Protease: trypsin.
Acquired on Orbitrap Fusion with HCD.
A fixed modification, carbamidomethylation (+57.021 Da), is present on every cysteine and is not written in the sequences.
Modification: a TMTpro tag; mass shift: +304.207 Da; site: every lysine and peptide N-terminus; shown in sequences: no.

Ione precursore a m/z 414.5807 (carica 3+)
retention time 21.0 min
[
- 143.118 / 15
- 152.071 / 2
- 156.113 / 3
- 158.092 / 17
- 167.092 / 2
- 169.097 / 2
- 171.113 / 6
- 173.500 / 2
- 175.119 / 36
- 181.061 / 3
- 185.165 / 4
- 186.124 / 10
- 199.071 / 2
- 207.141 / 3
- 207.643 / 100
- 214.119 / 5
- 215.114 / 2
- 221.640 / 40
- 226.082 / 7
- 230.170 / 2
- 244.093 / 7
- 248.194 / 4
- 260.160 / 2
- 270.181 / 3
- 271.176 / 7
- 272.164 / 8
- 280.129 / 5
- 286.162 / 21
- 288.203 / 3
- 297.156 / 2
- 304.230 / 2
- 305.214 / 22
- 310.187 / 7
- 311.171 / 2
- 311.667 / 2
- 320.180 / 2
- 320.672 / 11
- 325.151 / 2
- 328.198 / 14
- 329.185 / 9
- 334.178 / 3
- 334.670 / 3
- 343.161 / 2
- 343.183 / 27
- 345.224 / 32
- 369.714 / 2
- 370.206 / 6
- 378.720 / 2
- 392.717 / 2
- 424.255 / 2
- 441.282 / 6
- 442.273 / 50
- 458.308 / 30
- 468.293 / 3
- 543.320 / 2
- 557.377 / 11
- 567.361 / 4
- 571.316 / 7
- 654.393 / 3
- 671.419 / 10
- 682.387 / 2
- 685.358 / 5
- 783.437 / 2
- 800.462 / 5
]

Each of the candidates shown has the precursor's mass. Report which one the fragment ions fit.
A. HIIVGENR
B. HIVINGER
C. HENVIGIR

Result: C, HENVIGIR. b and y ion matches: 4 for A, 5 for B and 14 for C.

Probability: 99%
Assigned peaks:
m/z 442.273: b1
m/z 221.640: b1(2+)
m/z 175.119: y1
m/z 345.224: y3
m/z 458.308: y4
m/z 343.183: b3(2+)
m/z 305.214: intact tag
m/z 286.162: b2(2+)
m/z 158.092: y1-NH3
m/z 143.118: internal-IG-CO
m/z 328.198: y3-NH3
m/z 557.377: y5
m/z 671.419: y6
m/z 186.124: internal-NV-CO
m/z 571.316: b2
m/z 271.176: y2-NH3
m/z 226.082: internal-EN-H2O
m/z 244.093: internal-EN
m/z 441.282: y4-NH3
m/z 171.113: internal-IG
m/z 800.462: y7
m/z 685.358: b3
m/z 214.119: internal-NV
m/z 334.670: b3-NH3(2+)
m/z 288.203: y2
m/z 334.178: b3-H2O(2+)
m/z 270.181: internal-VIG
m/z 654.393: y6-NH3
m/z 343.161: internal-ENV
m/z 325.151: internal-ENV-H2O
m/z 392.717: b4(2+)
m/z 783.437: y7-NH3
m/z 543.320: a2